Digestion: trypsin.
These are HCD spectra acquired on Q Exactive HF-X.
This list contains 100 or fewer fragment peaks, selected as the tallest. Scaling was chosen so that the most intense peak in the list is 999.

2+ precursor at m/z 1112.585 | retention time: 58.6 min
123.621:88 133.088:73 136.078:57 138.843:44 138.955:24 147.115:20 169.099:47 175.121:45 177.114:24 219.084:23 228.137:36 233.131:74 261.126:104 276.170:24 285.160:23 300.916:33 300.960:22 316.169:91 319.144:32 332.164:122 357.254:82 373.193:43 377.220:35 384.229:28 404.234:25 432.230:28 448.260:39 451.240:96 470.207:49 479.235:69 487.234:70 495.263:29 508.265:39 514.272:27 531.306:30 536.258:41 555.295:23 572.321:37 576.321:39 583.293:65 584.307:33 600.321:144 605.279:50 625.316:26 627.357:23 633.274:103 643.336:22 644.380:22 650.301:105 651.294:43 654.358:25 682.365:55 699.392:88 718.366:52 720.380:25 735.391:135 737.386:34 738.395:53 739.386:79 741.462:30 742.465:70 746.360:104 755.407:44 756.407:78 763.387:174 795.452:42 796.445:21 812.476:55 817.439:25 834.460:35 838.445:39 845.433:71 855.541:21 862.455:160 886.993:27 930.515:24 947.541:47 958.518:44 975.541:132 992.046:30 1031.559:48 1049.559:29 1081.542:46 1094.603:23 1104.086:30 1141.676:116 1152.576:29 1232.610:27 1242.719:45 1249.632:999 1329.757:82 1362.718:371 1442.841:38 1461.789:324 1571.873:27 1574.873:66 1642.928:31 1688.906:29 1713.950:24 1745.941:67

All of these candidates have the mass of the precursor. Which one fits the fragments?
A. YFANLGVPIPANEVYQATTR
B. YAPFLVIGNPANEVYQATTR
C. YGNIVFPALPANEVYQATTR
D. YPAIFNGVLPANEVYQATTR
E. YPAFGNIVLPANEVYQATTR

E
How many b and y ions match? 14 for A, 15 for B, 14 for C, 18 for D and 24 for E.

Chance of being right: 99%
Matched peaks: 136.078 is immonium Y, 169.099 is internal PA, 175.121 is y1, 228.137 is internal NI, 233.131 is a2, 261.126 is b2, 276.170 is y2, 285.160 is internal GNI, 316.169 is internal PAF, 319.144 is internal FGN, 332.164 is b3, 373.193 is internal PAFG, 377.220 is y3, 384.229 is internal GNIV, 432.230 is internal FGNI, 448.260 is y4, 451.240 is a4, 479.235 is b4, 487.234 is internal PAFGN, 508.265 is a5, 536.258 is b5, 576.321 is y5, 600.321 is internal PAFGNI, 625.316 is y11++, 633.274 is b6-NH3, 650.301 is b6, 735.391 is a7, 739.386 is y6, 746.360 is b7-NH3, 763.387 is b7, 834.460 is a8, 838.445 is y7, 845.433 is b8-NH3, 862.455 is b8, 947.541 is a9, 958.518 is b9-NH3, 975.541 is b9, 1081.542 is y9, 1152.576 is y10, 1232.610 is y11-NH3, 1249.632 is y11, 1362.718 is y12, 1461.789 is y13, 1574.873 is y14, 1688.906 is y15, 1745.941 is y16